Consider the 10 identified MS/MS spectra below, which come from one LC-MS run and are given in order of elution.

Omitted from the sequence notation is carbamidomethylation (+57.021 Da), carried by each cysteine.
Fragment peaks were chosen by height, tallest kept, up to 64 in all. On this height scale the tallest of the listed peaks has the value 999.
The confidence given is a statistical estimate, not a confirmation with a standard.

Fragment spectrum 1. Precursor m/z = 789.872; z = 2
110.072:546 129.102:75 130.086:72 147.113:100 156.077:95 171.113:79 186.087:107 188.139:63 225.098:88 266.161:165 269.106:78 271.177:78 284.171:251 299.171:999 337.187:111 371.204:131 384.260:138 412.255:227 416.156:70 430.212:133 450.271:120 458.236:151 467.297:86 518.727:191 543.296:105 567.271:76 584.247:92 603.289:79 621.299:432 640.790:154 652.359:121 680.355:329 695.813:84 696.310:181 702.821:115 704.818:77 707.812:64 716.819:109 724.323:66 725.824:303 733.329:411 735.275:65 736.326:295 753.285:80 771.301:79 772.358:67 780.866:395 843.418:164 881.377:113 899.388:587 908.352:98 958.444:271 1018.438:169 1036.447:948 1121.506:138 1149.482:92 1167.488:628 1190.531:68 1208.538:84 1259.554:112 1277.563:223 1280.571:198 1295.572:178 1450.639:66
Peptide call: IGQLMHYDYSSHK
Match confidence: 99%
Elemental formula: C70H103N19O21S | Monoisotopic mass: 1577.7297 Da | Explained intensity: 87% | Bond coverage: 12 of 12 | Measured neutral mass: 1577.729 Da | Residues the ladder does not order: none
Fragment matches:
- imm H, 110.07
- y1-H2O, 129.10
- y1-NH3, 130.09
- y1, 147.11
- b2, 171.11
- int(GQ), 186.09
- int(SH), 225.10
- y2-H2O, 266.16
- int(MH), 269.11
- a3, 271.18
- y2, 284.17
- b3, 299.17
- y3, 371.20
- a4, 384.26
- b4, 412.26
- int(HYD), 416.16
- int(GQLM), 430.21
- y4, 458.24
- y8²⁺, 518.73
- b5, 543.30
- y9²⁺, 584.25
- y5-H2O, 603.29
- y5, 621.30
- y10²⁺, 640.79
- a6, 652.36
- b6, 680.36
- y11-H2O²⁺, 695.81
- y11-NH3²⁺, 696.31
- y11²⁺, 704.82
- b12-H2O²⁺, 707.81
- b12²⁺, 716.82
- y12-H2O²⁺, 724.32
- y12²⁺, 733.33
- y6, 736.33
- precursor-H2O²⁺, 780.87
- b7, 843.42
- y7-H2O, 881.38
- y7, 899.39
- b8, 958.44
- y8-H2O, 1018.44
- y8, 1036.45
- b9, 1121.51
- y9-H2O, 1149.48
- y9, 1167.49
- b10-H2O, 1190.53
- b10, 1208.54
- b11-H2O, 1277.56
- y10, 1280.57
- b11, 1295.57

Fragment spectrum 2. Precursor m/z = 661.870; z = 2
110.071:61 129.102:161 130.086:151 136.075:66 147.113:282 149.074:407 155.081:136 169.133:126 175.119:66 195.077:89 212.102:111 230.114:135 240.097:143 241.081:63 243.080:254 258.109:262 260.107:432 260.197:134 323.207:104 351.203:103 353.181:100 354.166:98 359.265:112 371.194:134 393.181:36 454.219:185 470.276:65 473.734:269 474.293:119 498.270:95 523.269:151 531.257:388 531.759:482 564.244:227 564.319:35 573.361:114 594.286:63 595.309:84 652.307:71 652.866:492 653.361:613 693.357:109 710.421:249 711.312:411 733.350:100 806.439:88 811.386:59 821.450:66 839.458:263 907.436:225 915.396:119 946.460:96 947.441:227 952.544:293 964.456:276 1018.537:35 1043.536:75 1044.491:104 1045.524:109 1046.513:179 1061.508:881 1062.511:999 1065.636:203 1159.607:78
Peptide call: QEILQ(+0.98)HVDVIK
Match confidence: 99%
Elemental formula: C59H99N15O19 | Monoisotopic mass: 1321.7242 Da | Explained intensity: 44% | Bond coverage: 9 of 10 | Measured neutral mass: 1321.725 Da | Residues the ladder does not order: Q1-E2
Fragment matches:
- imm H, 110.07
- y1-H2O, 129.10
- y1-NH3, 130.09
- y1, 147.11
- a2, 230.11
- b2-H2O, 240.10
- b2-NH3, 241.08
- b2, 258.11
- y2, 260.20
- b3-H2O, 353.18
- b3-NH3, 354.17
- y3, 359.27
- b3, 371.19
- b8-H2O²⁺, 473.73
- y4, 474.29
- b9-H2O²⁺, 523.27
- y5, 573.36
- b5-H2O, 595.31
- precursor-H2O²⁺, 652.87
- precursor-NH3²⁺, 653.36
- y6, 710.42
- b6-NH3, 733.35
- y7-H2O, 821.45
- y7, 839.46
- b8-H2O, 946.46
- b8-NH3, 947.44
- y8, 952.54
- b9-H2O, 1045.52
- b9-NH3, 1046.51
- y9, 1065.64
- b10-NH3, 1159.61

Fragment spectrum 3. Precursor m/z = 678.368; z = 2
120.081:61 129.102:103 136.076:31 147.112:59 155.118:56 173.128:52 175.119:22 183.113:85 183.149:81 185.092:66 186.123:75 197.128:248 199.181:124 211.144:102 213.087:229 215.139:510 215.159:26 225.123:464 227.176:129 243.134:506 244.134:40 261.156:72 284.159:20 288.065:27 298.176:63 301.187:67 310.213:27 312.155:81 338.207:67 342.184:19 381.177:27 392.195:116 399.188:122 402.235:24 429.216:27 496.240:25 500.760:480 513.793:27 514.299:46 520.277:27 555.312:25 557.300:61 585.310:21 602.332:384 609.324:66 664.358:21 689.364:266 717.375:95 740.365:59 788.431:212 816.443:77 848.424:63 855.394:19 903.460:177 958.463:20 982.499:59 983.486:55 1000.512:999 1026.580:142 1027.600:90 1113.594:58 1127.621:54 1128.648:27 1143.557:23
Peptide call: (+42.01)-SLLPDVSPIMNK
Match confidence: 99%
Elemental formula: C60H102N14O19S | Monoisotopic mass: 1354.7166 Da | Explained intensity: 78% | Bond coverage: 9 of 11 | Measured neutral mass: 1354.721 Da | Residues the ladder does not order: S1-L2, P8-I9
Fragment matches:
- y1-H2O, 129.10
- y1, 147.11
- int(LP-CO), 183.15
- int(SP), 185.09
- int(LL-CO), 199.18
- int(LP), 211.14
- int(PD), 213.09
- a2, 215.14
- b2-H2O, 225.12
- int(LL), 227.18
- b2, 243.13
- y2, 261.16
- int(VSP), 284.16
- int(SPI), 298.18
- int(PDV), 312.16
- b3-H2O, 338.21
- int(PIM), 342.18
- y3, 392.20
- int(PDVS), 399.19
- int(SPIM), 429.22
- int(PDVSP), 496.24
- y9²⁺, 500.76
- y10²⁺, 557.30
- y5-NH3, 585.31
- y5, 602.33
- int(PDVSPI), 609.32
- y6, 689.36
- y7, 788.43
- y8, 903.46
- y9-H2O, 982.50
- y9-NH3, 983.49
- y9, 1000.51
- y10, 1113.59

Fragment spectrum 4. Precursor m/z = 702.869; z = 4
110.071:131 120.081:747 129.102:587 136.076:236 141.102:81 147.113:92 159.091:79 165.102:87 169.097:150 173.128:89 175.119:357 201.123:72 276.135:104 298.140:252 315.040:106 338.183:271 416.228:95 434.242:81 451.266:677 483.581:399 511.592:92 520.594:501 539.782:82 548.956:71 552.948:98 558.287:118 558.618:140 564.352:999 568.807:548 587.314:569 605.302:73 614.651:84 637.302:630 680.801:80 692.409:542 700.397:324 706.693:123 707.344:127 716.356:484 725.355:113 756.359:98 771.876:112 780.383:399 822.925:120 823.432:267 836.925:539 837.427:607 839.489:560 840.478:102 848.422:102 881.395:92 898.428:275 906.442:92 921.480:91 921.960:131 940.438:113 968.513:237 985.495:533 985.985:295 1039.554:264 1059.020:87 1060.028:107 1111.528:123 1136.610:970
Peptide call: GTKFTTKWQESHQLPAEFQLLYR
Match confidence: 99%
Elemental formula: C130H194N34O36 | Monoisotopic mass: 2807.4395 Da | Explained intensity: 66% | Bond coverage: 13 of 22 | Measured neutral mass: 2807.447 Da | Residues the ladder does not order: G1-F4, T5-Q9, E10-H12
Fragment matches:
- imm H, 110.07
- imm F, 120.08
- imm Y, 136.08
- int(PA-CO), 141.10
- imm W, 159.09
- int(PA), 169.10
- y1, 175.12
- int(FQ), 276.14
- int(PAE), 298.14
- y2, 338.18
- b4-H2O, 416.23
- b4, 434.24
- y3, 451.27
- b13³⁺, 520.59
- b9²⁺, 539.78
- b14³⁺, 558.29
- b14³⁺ 13C, 558.62
- y4, 564.35
- y9²⁺, 568.81
- y5, 692.41
- b12-H2O²⁺, 707.34
- b12²⁺, 716.36
- b13-NH3²⁺, 771.88
- b13²⁺, 780.38
- b14²⁺, 836.93
- b14²⁺ 13C, 837.43
- y6, 839.49
- y7, 968.51
- b17²⁺, 985.50
- y8, 1039.55
- b18²⁺, 1059.02
- y9, 1136.61

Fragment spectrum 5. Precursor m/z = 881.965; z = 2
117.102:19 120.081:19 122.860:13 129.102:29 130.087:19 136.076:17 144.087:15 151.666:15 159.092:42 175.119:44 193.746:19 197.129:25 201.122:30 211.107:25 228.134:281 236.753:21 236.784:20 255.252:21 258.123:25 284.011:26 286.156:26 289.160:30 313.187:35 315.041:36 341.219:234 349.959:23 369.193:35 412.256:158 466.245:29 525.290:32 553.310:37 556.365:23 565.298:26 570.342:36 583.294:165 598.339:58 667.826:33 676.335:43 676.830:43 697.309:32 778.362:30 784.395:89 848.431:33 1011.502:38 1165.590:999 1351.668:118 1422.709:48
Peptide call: VQLAWPGNIMQHVNR
Match confidence: 99%
Elemental formula: C78H123N25O20S | Monoisotopic mass: 1761.9097 Da | Explained intensity: 80% | Bond coverage: 9 of 14 | Measured neutral mass: 1761.915 Da | Residues the ladder does not order: V1-Q2, P6-G7, N8-I9, M10-Q11, H12-V13
Fragment matches:
- imm W, 159.09
- y1, 175.12
- b2-NH3, 211.11
- b2, 228.13
- int(AW), 258.12
- y2, 289.16
- int(QLA), 313.19
- b3, 341.22
- b4, 412.26
- y4, 525.29
- a5, 570.34
- y10²⁺, 583.29
- b5, 598.34
- y11-NH3²⁺, 667.83
- y11²⁺, 676.34
- y6, 784.40
- b8-H2O, 848.43
- y8, 1011.50
- y10, 1165.59
- y11, 1351.67
- y12, 1422.71

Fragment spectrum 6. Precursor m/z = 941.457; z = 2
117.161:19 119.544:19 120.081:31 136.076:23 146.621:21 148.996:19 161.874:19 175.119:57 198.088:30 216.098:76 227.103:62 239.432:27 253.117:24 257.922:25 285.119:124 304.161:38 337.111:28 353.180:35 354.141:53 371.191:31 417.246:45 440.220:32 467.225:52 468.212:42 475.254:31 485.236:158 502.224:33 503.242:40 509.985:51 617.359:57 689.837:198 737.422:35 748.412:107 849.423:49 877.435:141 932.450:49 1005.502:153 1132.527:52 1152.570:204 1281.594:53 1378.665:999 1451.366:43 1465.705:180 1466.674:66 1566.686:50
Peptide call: LSNTSPEFQEMSLLER with an M+1 precursor
Match confidence: 90%
Elemental formula: C80H129N21O29S | Monoisotopic mass: 1879.8986 Da | Explained intensity: 74% | Bond coverage: 11 of 15 | Measured neutral mass: 1880.899 Da (M+1 peak) | Residues the ladder does not order: L1-T4, S12-L13
Fragment matches:
- imm F, 120.08
- y1, 175.12
- int(NT-H2O), 198.09
- int(NT), 216.10
- int(PE), 227.10
- y2, 304.16
- y3, 417.25
- a5, 475.25
- b5-H2O, 485.24
- b5, 503.24
- y5, 617.36
- y11²⁺, 689.84
- y6, 748.41
- y7, 877.44
- precursor-NH3²⁺, 932.45
- y8, 1005.50
- y9, 1152.57
- y10, 1281.59
- y11, 1378.67
- y12, 1465.71

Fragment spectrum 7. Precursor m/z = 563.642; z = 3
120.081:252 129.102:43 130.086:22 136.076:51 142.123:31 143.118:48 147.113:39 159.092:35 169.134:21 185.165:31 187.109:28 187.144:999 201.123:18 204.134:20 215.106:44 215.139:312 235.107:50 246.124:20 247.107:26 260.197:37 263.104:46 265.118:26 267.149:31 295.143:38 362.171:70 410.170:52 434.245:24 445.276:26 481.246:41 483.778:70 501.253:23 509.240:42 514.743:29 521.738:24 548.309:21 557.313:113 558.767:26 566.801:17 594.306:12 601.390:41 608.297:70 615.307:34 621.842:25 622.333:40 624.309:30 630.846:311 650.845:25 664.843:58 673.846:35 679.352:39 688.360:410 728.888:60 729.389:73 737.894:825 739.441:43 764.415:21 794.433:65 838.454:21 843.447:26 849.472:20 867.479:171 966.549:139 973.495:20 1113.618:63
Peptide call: TLVDFFVEHRGQLK
Match confidence: 99%
Elemental formula: C78H121N21O21 | Monoisotopic mass: 1687.9046 Da | Explained intensity: 82% | Bond coverage: 10 of 13 | Measured neutral mass: 1687.904 Da | Residues the ladder does not order: E8-R10, G11-Q12
Fragment matches:
- imm F, 120.08
- y1-H2O, 129.10
- y1-NH3, 130.09
- y1, 147.11
- a2, 187.14
- b2, 215.14
- int(DF-CO), 235.11
- y2, 260.20
- int(DF), 263.10
- int(FF-CO), 267.15
- int(FF), 295.14
- int(VDF), 362.17
- int(DFF), 410.17
- y7²⁺, 434.25
- y4, 445.28
- y8²⁺, 483.78
- int(VDFF), 509.24
- y9-H2O²⁺, 548.31
- y9²⁺, 557.31
- y10-H2O²⁺, 621.84
- y10-NH3²⁺, 622.33
- y10²⁺, 630.85
- y11-H2O²⁺, 679.35
- y11²⁺, 688.36
- y12-H2O²⁺, 728.89
- y12-H2O²⁺ 13C, 729.39
- y12²⁺, 737.89
- y13²⁺, 794.43
- y7-H2O, 849.47
- y7, 867.48
- y8, 966.55
- y9, 1113.62

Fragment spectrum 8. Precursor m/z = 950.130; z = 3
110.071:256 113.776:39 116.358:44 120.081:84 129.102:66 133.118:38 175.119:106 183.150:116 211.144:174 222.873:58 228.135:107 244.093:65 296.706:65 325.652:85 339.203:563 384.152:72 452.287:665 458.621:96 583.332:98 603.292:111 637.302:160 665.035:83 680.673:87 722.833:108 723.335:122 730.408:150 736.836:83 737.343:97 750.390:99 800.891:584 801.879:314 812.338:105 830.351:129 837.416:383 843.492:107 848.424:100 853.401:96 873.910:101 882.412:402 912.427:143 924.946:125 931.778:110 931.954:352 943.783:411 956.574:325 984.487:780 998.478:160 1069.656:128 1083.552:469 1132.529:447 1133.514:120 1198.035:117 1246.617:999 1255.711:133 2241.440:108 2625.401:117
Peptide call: (+42.01)-IGQLMHYDYSSHKYVFSISNNFR
Match confidence: 90%
Elemental formula: C130H186N34O37S | Monoisotopic mass: 2847.3439 Da | Explained intensity: 39% | Bond coverage: 10 of 22 | Measured neutral mass: 2847.368 Da | Residues the ladder does not order: I1-L4, H6-D8, Y9-K13, S19-F22
Fragment matches:
- imm H, 110.07
- imm F, 120.08
- y1, 175.12
- y5, 637.30
- y6, 750.39
- b13²⁺, 801.88
- y7, 837.42
- y15²⁺, 924.95
- y8, 984.49
- y9, 1083.55
- y18²⁺, 1132.53
- y19²⁺, 1198.04
- y10, 1246.62

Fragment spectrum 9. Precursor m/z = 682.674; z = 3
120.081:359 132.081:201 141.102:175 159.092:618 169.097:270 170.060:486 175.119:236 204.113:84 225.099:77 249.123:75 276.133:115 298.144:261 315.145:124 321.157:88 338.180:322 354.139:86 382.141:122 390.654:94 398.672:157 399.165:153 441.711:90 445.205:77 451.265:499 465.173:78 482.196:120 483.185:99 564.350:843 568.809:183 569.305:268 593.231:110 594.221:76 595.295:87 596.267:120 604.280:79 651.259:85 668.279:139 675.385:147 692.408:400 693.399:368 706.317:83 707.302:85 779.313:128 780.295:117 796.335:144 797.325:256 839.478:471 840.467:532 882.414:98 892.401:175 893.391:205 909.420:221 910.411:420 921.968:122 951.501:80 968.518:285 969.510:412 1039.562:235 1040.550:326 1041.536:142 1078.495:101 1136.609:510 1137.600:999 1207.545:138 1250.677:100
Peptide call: WQESHQ(+0.98)LPAEFQLLYR
Match confidence: 98%
Elemental formula: C95H136N24O27 | Monoisotopic mass: 2045.0007 Da | Explained intensity: 61% | Bond coverage: 12 of 15 | Measured neutral mass: 2045.000 Da | Residues the ladder does not order: W1-Q2, E3-H5
Fragment matches:
- imm F, 120.08
- int(PA-CO), 141.10
- imm W, 159.09
- int(PA), 169.10
- y1, 175.12
- int(SH), 225.10
- int(FQ), 276.13
- b2, 315.15
- y2-NH3, 321.16
- y2, 338.18
- int(ESH), 354.14
- b6-NH3²⁺, 390.65
- b6²⁺, 399.17
- int(PAEF), 445.21
- y3, 451.27
- int(QESH), 482.20
- int(ESHQ(+0.98)), 483.19
- y4, 564.35
- y9²⁺, 568.81
- b10²⁺, 604.28
- b5-NH3, 651.26
- b5, 668.28
- y5-NH3, 675.39
- y5, 692.41
- b6-H2O, 779.31
- b6-NH3, 780.30
- b6, 797.33
- y6, 839.48
- a7, 882.41
- b7-H2O, 892.40
- b7-NH3, 893.39
- b7, 910.41
- y15-NH3²⁺, 921.97
- y7-NH3, 951.50
- y7, 968.52
- y8, 1039.56
- b9, 1078.50
- y9, 1136.61
- b10, 1207.55

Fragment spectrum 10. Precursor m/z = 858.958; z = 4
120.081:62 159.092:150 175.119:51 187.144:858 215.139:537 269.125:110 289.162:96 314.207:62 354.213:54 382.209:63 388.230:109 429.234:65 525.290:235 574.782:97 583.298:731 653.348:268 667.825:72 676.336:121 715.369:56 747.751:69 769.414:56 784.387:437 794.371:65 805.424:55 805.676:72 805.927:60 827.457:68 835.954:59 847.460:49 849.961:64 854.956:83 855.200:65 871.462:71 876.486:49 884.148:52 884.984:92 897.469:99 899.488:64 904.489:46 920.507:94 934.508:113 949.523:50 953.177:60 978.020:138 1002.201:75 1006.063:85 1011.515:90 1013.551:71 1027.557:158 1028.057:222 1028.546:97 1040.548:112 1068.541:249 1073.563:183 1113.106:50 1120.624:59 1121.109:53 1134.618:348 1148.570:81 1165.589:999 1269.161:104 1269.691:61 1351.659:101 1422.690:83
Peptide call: TLVDFFVEHRGQLKVQLAWPGNIMQHVNR
Match confidence: 99%
Elemental formula: C156H242N46O40S | Monoisotopic mass: 3431.8037 Da | Explained intensity: 76% | Bond coverage: 19 of 28 | Measured neutral mass: 3431.803 Da | Residues the ladder does not order: T1-L2, F6-Q12, L13-K14, V15-Q16
Fragment matches:
- imm F, 120.08
- imm W, 159.09
- y1, 175.12
- a2, 187.14
- b2, 215.14
- int(PGN), 269.13
- y2, 289.16
- b3, 314.21
- int(PGNI), 382.21
- y3, 388.23
- b4, 429.23
- y4, 525.29
- y10-NH3²⁺, 574.78
- y10²⁺, 583.30
- y5, 653.35
- y11-NH3²⁺, 667.83
- y11²⁺, 676.34
- b12²⁺, 715.37
- y6, 784.39
- y27⁴⁺, 805.42
- y27⁴⁺ 13C, 805.68
- y27⁴⁺ 13C2, 805.93
- b14²⁺, 835.95
- b15-H2O²⁺, 876.49
- y7, 897.47
- b16²⁺, 949.52
- y24³⁺, 953.18
- y25³⁺, 1002.20
- b17²⁺, 1006.06
- y8, 1011.52
- y26³⁺, 1040.55
- y9, 1068.54
- y27³⁺, 1073.56
- b19²⁺, 1134.62
- y10-NH3, 1148.57
- y10, 1165.59
- y11, 1351.66

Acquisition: Sample: Homo sapiens. Digestion of the proteins employed trypsin. The spectra were recorded with HCD fragmentation.